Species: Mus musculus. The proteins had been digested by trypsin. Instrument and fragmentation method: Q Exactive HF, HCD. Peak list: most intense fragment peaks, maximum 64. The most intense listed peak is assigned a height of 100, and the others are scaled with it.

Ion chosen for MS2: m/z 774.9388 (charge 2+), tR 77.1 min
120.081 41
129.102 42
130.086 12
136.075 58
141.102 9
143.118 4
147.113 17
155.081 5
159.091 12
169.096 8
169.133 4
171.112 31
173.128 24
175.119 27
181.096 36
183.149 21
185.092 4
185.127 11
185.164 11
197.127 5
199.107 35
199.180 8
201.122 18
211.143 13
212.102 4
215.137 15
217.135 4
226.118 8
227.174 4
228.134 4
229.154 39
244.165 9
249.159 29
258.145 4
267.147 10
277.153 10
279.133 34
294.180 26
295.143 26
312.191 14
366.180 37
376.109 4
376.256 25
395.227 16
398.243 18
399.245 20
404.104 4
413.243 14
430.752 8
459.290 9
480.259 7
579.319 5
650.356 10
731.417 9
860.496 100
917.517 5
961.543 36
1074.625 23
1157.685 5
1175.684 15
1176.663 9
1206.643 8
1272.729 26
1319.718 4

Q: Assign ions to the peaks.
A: immonium Y 136.075 | y_1+ 175.119 | a_2+ 249.159 | b_2+ 277.153 | internal-PTL-H2O 294.180 | internal-PTL 312.191 | y_8++ 430.752 | y_4+ 480.259 | y_5+ 579.319 | y_6+ 650.356 | y_8+ 860.496 | y_9+ 961.543 | y_10+ 1074.625 | y_11+ 1175.684 | y_12+ 1272.729

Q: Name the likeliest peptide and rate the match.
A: LYPTLTPLAVAYAR
ID confidence: very strong

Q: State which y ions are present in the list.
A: y1, y4, y5, y6, y8, y9, y10, y11 and y12.

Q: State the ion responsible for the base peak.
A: m/z 860.496 is due to y_8+, that is, the last 8 residues (PLAVAYAR), charge 1+.

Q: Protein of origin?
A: Bifunctional purine biosynthesis protein ATIC (Atic, Q9CWJ9), residues 292 to 305.